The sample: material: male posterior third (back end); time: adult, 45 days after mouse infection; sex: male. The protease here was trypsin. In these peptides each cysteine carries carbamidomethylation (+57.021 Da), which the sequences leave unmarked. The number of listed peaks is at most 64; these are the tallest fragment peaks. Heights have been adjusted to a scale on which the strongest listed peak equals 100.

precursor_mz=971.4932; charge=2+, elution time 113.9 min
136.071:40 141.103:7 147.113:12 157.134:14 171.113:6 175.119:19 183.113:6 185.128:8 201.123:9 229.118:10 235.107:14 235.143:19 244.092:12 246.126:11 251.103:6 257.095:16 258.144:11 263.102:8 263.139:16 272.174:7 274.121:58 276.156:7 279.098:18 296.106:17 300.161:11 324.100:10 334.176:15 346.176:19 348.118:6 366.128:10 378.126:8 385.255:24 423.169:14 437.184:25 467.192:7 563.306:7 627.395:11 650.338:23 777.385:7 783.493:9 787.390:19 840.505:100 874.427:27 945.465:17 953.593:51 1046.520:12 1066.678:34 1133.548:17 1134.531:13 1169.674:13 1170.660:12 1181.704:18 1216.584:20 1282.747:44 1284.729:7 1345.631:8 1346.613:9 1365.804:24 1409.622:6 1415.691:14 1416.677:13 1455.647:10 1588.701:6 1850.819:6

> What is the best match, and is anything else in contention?
YDSFM[+15.9949]TDLIGGVNKPLR, 99%

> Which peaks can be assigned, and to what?
175.12 y1, 385.26 y3, 627.40 y5, 783.49 y7, 840.51 y8, 953.59 y9, 1066.68 y10, 1181.70 y11, 1282.75 y12, 279.10 b2, 366.13 b3, 348.12 b3-H2O, 251.10 a2